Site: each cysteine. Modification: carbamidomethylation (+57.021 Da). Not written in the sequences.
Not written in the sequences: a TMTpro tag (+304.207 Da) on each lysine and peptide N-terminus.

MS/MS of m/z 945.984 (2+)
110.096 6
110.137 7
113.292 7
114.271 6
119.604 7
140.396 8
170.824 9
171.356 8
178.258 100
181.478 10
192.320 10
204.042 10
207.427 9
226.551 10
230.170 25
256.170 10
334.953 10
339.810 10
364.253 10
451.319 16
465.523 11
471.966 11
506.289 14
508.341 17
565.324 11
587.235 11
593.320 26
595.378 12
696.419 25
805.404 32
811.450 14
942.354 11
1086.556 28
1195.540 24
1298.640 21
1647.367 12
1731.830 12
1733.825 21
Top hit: SNSPDSSTDTSGK (confidence 99%)
PTMs: only the fixed ones | Calculated mass: 1889.9464 Da | Backbone bonds with an ion: 8 of 12 | Source protein: Poly(A) RNA polymerase, mitochondrial (Mtpap, Q9D0D3) | Position in protein: 566-578 | Measured neutral mass: 1889.953 Da | Residues whose order the peaks leave open: S1-N2, P4-D5, S6-T8
Fragment matches: y1 (451.319), y2 (508.341), y3 (595.378), y4 (696.419), y5 (811.450), y8 (1086.556), y10 (1298.640), b2 (506.289), b3 (593.320), b5 (805.404), b9 (1195.540), a1 (364.253), a3 (565.324)

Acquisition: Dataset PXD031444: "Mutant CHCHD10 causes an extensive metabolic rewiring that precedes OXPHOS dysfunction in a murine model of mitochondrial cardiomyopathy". Taxon: Mus musculus. Recorded for this sample: material: heart. Peptides were produced with trypsin as the protease. Run on Orbitrap Fusion Lumos, fragmented with HCD.